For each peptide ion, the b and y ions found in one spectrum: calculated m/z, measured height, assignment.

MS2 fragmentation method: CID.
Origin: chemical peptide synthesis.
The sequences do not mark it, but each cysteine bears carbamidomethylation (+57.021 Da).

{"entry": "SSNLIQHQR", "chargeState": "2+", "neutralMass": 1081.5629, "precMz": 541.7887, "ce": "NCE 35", "peaks": [[175.071, 0.14, "b2"], [175.119, 0.14, "y1"], [289.114, 0.15, "b3"], [303.178, 0.25, "y2"], [341.193, 0.10, "y5++"], [390.704, 0.03, "b7++"], [397.735, 0.08, "y6++"], [402.198, 0.43, "b4"], [440.236, 0.61, "y3"], [454.733, 0.46, "b8++"], [454.757, 0.46, "y7++"], [498.273, 0.61, "y8++"], [515.282, 0.40, "b5"], [568.295, 1.00, "y4"], [643.341, 0.07, "b6"], [681.379, 0.80, "y5"], [780.400, 0.19, "b7"], [794.463, 0.16, "y6"], [908.458, 0.19, "b8"], [908.506, 0.19, "y7"], [995.538, 0.01, "y8"]]}

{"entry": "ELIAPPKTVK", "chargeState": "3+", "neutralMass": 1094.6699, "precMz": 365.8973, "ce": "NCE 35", "peaks": [[147.113, 0.02, "y1"], [174.118, 0.01, "y3++"], [238.166, 0.01, "y4++"], [243.134, 0.04, "b2"], [246.181, 0.01, "y2"], [286.692, 0.01, "y5++"], [335.218, 1.00, "y6++"], [347.229, 0.03, "y3"], [356.218, 0.20, "b3"], [370.737, 0.60, "y7++"], [375.231, 0.01, "b7++"], [425.755, 0.01, "b8++"], [427.255, 0.16, "b4"], [427.279, 0.16, "y8++"], [475.289, 0.03, "b9++"], [475.324, 0.03, "y4"], [483.821, 0.03, "y9++"], [572.377, 0.04, "y5"], [621.361, 0.01, "b6"], [669.429, 0.01, "y6"]]}

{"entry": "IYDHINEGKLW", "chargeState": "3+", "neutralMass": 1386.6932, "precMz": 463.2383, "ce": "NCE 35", "peaks": [[205.097, 0.10, "y1"], [252.152, 0.01, "y4++"], [265.124, 0.01, "b4++"], [277.155, 0.11, "b2"], [318.181, 0.06, "y2"], [321.666, 0.02, "b5++"], [373.695, 0.04, "y6++"], [378.687, 0.03, "b6++"], [392.182, 0.01, "b3"], [430.237, 0.05, "y7++"], [443.209, 0.06, "b7++"], [446.276, 0.03, "y3"], [471.719, 0.01, "b8++"], [498.767, 0.06, "y8++"], [503.298, 0.09, "y4"], [529.241, 0.08, "b4"], [535.767, 0.07, "b9++"], [556.280, 0.84, "y9++"], [592.309, 0.28, "b10++"], [632.340, 0.05, "y5"], [637.812, 1.00, "y10++"], [642.325, 0.04, "b5"], [746.383, 0.06, "y6"], [756.367, 0.01, "b6"], [859.467, 0.02, "y7"], [885.410, 0.01, "b7"], [942.432, 0.01, "b8"], [996.526, 0.01, "y8"], [1070.526, 0.01, "b9"]]}

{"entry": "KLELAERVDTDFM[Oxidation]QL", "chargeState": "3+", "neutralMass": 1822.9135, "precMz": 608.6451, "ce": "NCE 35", "peaks": [[186.118, 0.01, "b3++"], [242.186, 0.07, "b2"], [260.160, 0.07, "y2"], [278.179, 0.01, "b5++"], [371.229, 0.01, "b3"], [407.196, 0.03, "y3"], [420.751, 0.01, "b7++"], [470.285, 0.02, "b8++"], [484.313, 0.01, "b4"], [527.798, 0.08, "b9++"], [554.264, 0.02, "y4"], [555.350, 0.01, "b5"], [570.771, 0.01, "y9++"], [578.322, 0.04, "b10++"], [635.836, 0.20, "b11++"], [669.291, 0.01, "y5"], [684.393, 0.01, "b6"], [709.370, 0.39, "b12++"], [727.353, 0.01, "y12++"], [770.339, 0.01, "y6"], [782.887, 0.98, "b13++"], [791.875, 0.03, "y13++"], [840.494, 0.01, "b7"], [846.917, 1.00, "b14++"], [848.417, 0.16, "y14++"], [885.366, 0.01, "y7"], [939.562, 0.01, "b8"], [984.434, 0.01, "y8"], [1054.589, 0.01, "b9"], [1140.535, 0.01, "y9"], [1155.637, 0.01, "b10"], [1270.664, 0.01, "b11"], [1417.732, 0.01, "b12"], [1564.768, 0.01, "b13"]]}

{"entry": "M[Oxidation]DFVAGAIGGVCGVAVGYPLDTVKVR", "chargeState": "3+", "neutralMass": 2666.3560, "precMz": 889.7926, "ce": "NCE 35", "peaks": [[263.070, 0.02, "b2"], [359.216, 0.01, "y6++"], [402.282, 0.01, "y3"], [410.138, 0.16, "b3"], [464.285, 0.02, "y8++"], [501.351, 0.01, "y4"], [509.206, 0.08, "b4"], [574.327, 0.07, "y10++"], [580.244, 0.08, "b5"], [602.398, 0.06, "y5"], [623.861, 0.01, "y11++"], [637.265, 0.04, "b6"], [659.380, 0.04, "y12++"], [708.302, 0.11, "b7"], [717.425, 0.04, "y6"], [737.425, 0.04, "y14++"], [817.440, 0.14, "y15++"], [821.386, 0.23, "b8"], [830.509, 0.09, "y7"], [866.974, 0.10, "y16++"], [878.408, 0.22, "b9"], [895.485, 0.03, "y17++"], [923.996, 0.69, "y18++"], [927.562, 0.08, "y8"], [935.429, 0.04, "b10"], [980.538, 0.48, "y19++"], [1016.056, 0.11, "y20++"], [1034.498, 0.32, "b11"], [1044.567, 0.73, "y21++"], [1080.086, 1.00, "y22++"], [1090.625, 0.02, "y9"], [1129.620, 0.45, "y23++"], [1147.647, 0.08, "y10"], [1194.528, 0.04, "b12"], [1197.595, 0.06, "b24++"], [1203.154, 0.16, "y24++"], [1246.715, 0.02, "y11"], [1251.550, 0.02, "b13"], [1260.668, 0.08, "y25++"], [1317.753, 0.04, "y12"], [1350.618, 0.01, "b14"], [1416.821, 0.01, "y13"], [1421.655, 0.02, "b15"], [1473.842, 0.01, "y14"], [1520.724, 0.01, "b16"], [1577.745, 0.01, "b17"], [1633.873, 0.01, "y15"], [1732.941, 0.01, "y16"]]}

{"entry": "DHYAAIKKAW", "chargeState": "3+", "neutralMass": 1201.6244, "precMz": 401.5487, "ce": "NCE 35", "peaks": [[202.618, 0.01, "y3++"], [208.582, 0.02, "b3++"], [244.100, 0.01, "b4++"], [336.161, 0.01, "b6++"], [358.726, 0.10, "y6++"], [394.245, 0.01, "y7++"], [400.208, 0.01, "b7++"], [404.229, 0.09, "y3"], [416.156, 0.07, "b3"], [464.256, 0.08, "b8++"], [475.777, 1.00, "y8++"], [487.194, 0.09, "b4"], [499.775, 0.46, "b9++"], [532.324, 0.45, "y4"], [544.306, 0.04, "y9++"], [558.231, 0.29, "b5"], [645.408, 0.09, "y5"], [671.315, 0.07, "b6"], [716.445, 0.07, "y6"], [787.482, 0.01, "y7"], [799.410, 0.02, "b7"], [927.505, 0.01, "b8"], [950.546, 0.01, "y8"]]}

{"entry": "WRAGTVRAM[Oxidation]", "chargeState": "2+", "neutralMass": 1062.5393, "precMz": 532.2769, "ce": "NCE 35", "peaks": [[166.053, 0.13, "y1"], [236.127, 0.01, "b4++"], [237.090, 0.09, "y2"], [246.634, 0.01, "y4++"], [297.157, 0.01, "y5++"], [325.668, 0.02, "y6++"], [336.185, 0.02, "b6++"], [343.188, 0.39, "b2"], [361.187, 0.01, "y7++"], [393.191, 0.08, "y3"], [414.225, 1.00, "b3"], [414.235, 1.00, "b7++"], [439.237, 0.08, "y8++"], [449.754, 0.58, "b8++"], [471.246, 0.09, "b4"], [492.260, 0.19, "y4"], [572.294, 0.04, "b5"], [593.308, 0.04, "y5"], [650.329, 0.15, "y6"], [671.362, 0.16, "b6"], [721.366, 0.67, "y7"], [827.464, 0.05, "b7"], [877.467, 0.01, "y8"], [898.501, 0.23, "b8"]]}

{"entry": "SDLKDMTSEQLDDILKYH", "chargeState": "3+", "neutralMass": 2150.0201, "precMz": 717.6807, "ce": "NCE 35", "peaks": [[203.066, 0.01, "b2"], [224.121, 0.01, "y3++"], [280.140, 0.01, "b5++"], [316.150, 0.03, "b3"], [319.140, 0.14, "y2"], [337.205, 0.04, "y5++"], [394.719, 0.09, "y6++"], [396.184, 0.01, "b7++"], [444.245, 0.03, "b4"], [447.235, 0.16, "y3"], [452.232, 0.08, "y7++"], [504.221, 0.03, "b9++"], [508.774, 0.10, "y8++"], [559.272, 0.11, "b5"], [560.319, 0.34, "y4"], [568.250, 0.08, "b10++"], [572.803, 0.05, "y9++"], [624.792, 0.04, "b11++"], [637.325, 0.06, "y10++"], [673.403, 0.16, "y5"], [680.841, 0.19, "y11++"], [682.306, 0.06, "b12++"], [690.313, 0.17, "b6"], [731.365, 0.13, "y12++"], [739.819, 0.06, "b13++"], [788.430, 0.22, "y6"], [791.360, 0.15, "b7"], [796.885, 0.17, "y13++"], [852.903, 0.09, "b15++"], [854.398, 1.00, "y14++"], [878.392, 0.10, "b8"], [903.457, 0.48, "y7"], [916.951, 0.04, "b16++"], [918.446, 0.34, "y15++"], [974.988, 0.04, "y16++"], [998.483, 0.51, "b17++"], [1007.435, 0.16, "b9"], [1016.541, 0.20, "y8"], [1032.501, 0.03, "y17++"], [1135.494, 0.16, "b10"], [1144.600, 0.03, "y9"], [1248.578, 0.03, "b11"], [1273.642, 0.01, "y10"], [1360.674, 0.01, "y11"], [1363.605, 0.04, "b12"], [1461.722, 0.01, "y12"], [1478.631, 0.04, "b13"], [1591.716, 0.01, "b14"], [1592.762, 0.01, "y13"], [1704.800, 0.02, "b15"]]}

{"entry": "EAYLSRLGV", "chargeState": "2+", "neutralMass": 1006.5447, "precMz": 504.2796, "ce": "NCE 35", "peaks": [[175.108, 0.14, "y2"], [201.087, 0.16, "b2"], [266.166, 0.01, "y5++"], [288.192, 0.16, "y3"], [322.708, 0.05, "y6++"], [364.150, 0.10, "b3"], [404.240, 0.34, "y7++"], [417.229, 0.11, "b7++"], [444.293, 0.46, "y4"], [445.740, 0.90, "b8++"], [477.234, 0.11, "b4"], [531.325, 1.00, "y5"], [564.266, 0.04, "b5"], [644.409, 0.30, "y6"], [720.367, 0.05, "b6"], [807.472, 0.20, "y7"], [833.452, 0.05, "b7"], [878.509, 0.01, "y8"], [890.473, 0.20, "b8"]]}

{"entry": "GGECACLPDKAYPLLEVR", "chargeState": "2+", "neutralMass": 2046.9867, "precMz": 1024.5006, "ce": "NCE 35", "peaks": [[403.230, 0.02, "y3"], [404.123, 0.03, "b4"], [475.161, 0.02, "b5"], [516.314, 0.02, "y4"], [580.247, 0.01, "b11++"], [602.340, 0.01, "y10++"], [629.398, 0.01, "y5"], [635.191, 0.03, "b6"], [650.867, 0.02, "y11++"], [707.409, 0.01, "y12++"], [710.305, 0.01, "b13++"], [726.451, 0.34, "y6"], [748.275, 0.10, "b7"], [766.847, 0.01, "b14++"], [787.424, 0.03, "y13++"], [822.943, 0.04, "y14++"], [823.389, 0.02, "b15++"], [845.328, 0.01, "b8"], [887.911, 0.01, "b16++"], [889.514, 0.21, "y7"], [902.958, 0.13, "y15++"], [937.445, 0.01, "b17++"], [960.355, 0.28, "b9"], [960.551, 0.28, "y8"], [1088.450, 0.28, "b10"], [1088.646, 0.28, "y9"], [1159.487, 0.09, "b11"], [1203.673, 0.04, "y10"], [1300.726, 1.00, "y11"], [1322.550, 0.20, "b12"], [1413.810, 0.14, "y12"], [1532.687, 0.01, "b14"], [1573.841, 0.05, "y13"], [1644.878, 0.02, "y14"], [1645.771, 0.03, "b15"], [1774.814, 0.06, "b16"], [1873.882, 0.02, "b17"]]}